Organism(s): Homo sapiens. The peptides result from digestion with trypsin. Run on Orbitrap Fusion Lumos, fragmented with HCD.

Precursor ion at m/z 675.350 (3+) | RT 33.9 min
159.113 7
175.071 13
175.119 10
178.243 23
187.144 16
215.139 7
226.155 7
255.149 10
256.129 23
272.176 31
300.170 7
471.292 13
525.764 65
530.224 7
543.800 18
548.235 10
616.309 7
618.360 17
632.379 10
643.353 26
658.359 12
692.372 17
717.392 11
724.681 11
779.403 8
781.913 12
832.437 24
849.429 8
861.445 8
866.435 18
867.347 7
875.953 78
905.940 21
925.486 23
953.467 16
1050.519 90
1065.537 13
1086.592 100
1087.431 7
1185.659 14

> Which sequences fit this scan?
{"SSVSTETFVPKQDFPQVK": "very strong, 99%"}

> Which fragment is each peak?
* 175.071 = b2
* 226.155 = internal-PK
* 256.129 = b3-H2O
* 471.292 = y4
* 543.800 = y9++
* 616.309 = internal-PKQDF
* 618.360 = y5
* 658.359 = y11-NH3++
* 717.392 = y12++
* 781.913 = y13++
* 832.437 = y14++
* 861.445 = y7
* 875.953 = y15++
* 925.486 = y16++
* 1086.592 = y9
* 1185.659 = y10